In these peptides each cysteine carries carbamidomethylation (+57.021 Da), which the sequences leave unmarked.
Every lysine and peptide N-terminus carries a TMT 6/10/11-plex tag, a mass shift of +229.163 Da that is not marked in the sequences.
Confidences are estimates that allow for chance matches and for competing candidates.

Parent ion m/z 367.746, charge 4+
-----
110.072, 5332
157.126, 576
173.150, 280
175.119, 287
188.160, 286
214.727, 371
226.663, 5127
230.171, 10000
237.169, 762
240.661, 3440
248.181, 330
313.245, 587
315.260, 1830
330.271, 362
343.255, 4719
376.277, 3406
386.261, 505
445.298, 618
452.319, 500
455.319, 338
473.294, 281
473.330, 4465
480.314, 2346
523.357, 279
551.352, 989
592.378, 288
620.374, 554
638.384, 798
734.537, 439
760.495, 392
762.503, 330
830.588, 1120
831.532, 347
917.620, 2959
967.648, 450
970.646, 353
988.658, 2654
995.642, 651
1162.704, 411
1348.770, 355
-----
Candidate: LHASKPK
Probability correct: 99%
Modifications: only the fixed ones; Elemental formula: C59[13C]12H121N14[15N]3O15; Calculated monoisotopic mass: 1466.9542 Da; Bonds covered: 6 of 6; From protein: E3 ubiquitin-protein ligase UBR4 (UBR4, Q5T4S7); Residues: 2632-2638
Assigned peaks: y1 at 376.277, y2 at 473.330, y2²⁺ at 237.169, y3 at 830.588, y4 at 917.620, y5 at 988.658, b1 at 343.255, b2 at 480.314, b2²⁺ at 240.661, b3 at 551.352, b4 at 638.384, b5 at 995.642, y2-H2O at 455.319, y5-H2O at 970.646, b4-H2O at 620.374, a1 at 315.260, a2 at 452.319, a3 at 523.357, a5 at 967.648, internal-SK at 445.298, imm H at 110.072, whole tag at 230.171

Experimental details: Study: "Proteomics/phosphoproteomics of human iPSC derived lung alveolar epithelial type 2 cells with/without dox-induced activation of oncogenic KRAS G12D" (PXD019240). The analysed material came from Homo sapiens. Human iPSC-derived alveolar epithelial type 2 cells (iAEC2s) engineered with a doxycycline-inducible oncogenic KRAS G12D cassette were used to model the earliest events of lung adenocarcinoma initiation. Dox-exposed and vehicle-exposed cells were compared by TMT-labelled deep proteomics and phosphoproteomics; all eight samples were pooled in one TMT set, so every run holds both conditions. Recorded for this sample: strain: iPSC line with NKX2-1 GFP and SFTPC tdTomato reporters; material: iPSC-derived alveolar epithelial type 2 cells; genotype: doxycycline-inducible KRAS G12D in AAVS1; extract: whole proteome; tmt mix: doxycycline vs vehicle. Peptides were produced with trypsin as the protease. Analysis was carried out on Q Exactive HF-X. These are deconvoluted peaks, so an ion of higher charge, the precursor included, can appear at its 1+ m/z.